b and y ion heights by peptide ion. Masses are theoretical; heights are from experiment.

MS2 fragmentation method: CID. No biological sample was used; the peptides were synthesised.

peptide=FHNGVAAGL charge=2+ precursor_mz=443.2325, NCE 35
132.1019 | 11 (y1) / 189.1234 | 59 (y2) / 260.1605 | 25 (y3)
285.1346 | 7 (b2) / 313.6559 | 4 (b6++) / 331.1976 | 32 (y4)
349.1745 | 3 (b7++) / 369.6983 | 3 (y8++) / 377.6852 | 21 (b8++)
399.1775 | 8 (b3) / 430.2660 | 2 (y5) / 456.1990 | 1 (b4)
487.2875 | 1 (y6) / 555.2674 | 47 (b5) / 601.3304 | 5 (y7)
626.3045 | 48 (b6) / 697.3416 | 100 (b7) / 738.3893 | 2 (y8)
754.3631 | 45 (b8)

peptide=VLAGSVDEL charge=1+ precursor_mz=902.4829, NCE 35
284.1969 | 1 (b3) / 341.2183 | 5 (b4) / 376.1714 | 2 (y3)
428.2504 | 14 (b5) / 475.2399 | 4 (y4) / 527.3188 | 32 (b6)
562.2719 | 6 (y5) / 619.2933 | 28 (y6) / 642.3457 | 50 (b7)
690.3304 | 100 (y7) / 771.3883 | 93 (b8) / 803.4146 | 6 (y8)

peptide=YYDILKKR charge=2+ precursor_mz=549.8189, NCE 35
175.1190 | 19 (y1) / 272.7001 | 3 (y4++) / 303.2139 | 16 (y2)
327.1339 | 15 (b2) / 329.2421 | 14 (y5++) / 386.7556 | 41 (y6++)
431.3089 | 37 (y3) / 442.1609 | 57 (b3) / 468.2873 | 52 (y7++)
544.3929 | 42 (y4) / 555.2449 | 5 (b4) / 657.4770 | 44 (y5)
668.3290 | 10 (b5) / 772.5040 | 100 (y6) / 796.4240 | 2 (b6)
924.5189 | 18 (b7) / 935.5673 | 7 (y7)

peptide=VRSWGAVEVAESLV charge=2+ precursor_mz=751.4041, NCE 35
256.1768 | 1 (b2) / 318.2024 | 3 (y3) / 443.2325 | 2 (b8++)
447.2449 | 3 (y4) / 492.7667 | 2 (b9++) / 518.2820 | 5 (y5)
528.2853 | 3 (b10++) / 529.2881 | 4 (b4) / 586.3096 | 4 (b5)
592.8066 | 7 (b11++) / 617.3505 | 4 (y6) / 636.3226 | 19 (b12++)
657.3467 | 16 (b6) / 692.8646 | 100 (b13++) / 701.8699 | 9 (y13++)
756.4152 | 2 (b7) / 845.4615 | 2 (y8) / 885.4577 | 11 (b8)
973.5201 | 2 (y10) / 984.5261 | 21 (b9) / 1055.5632 | 13 (b10)
1184.6058 | 12 (b11) / 1246.6313 | 2 (y12) / 1271.6378 | 6 (b12)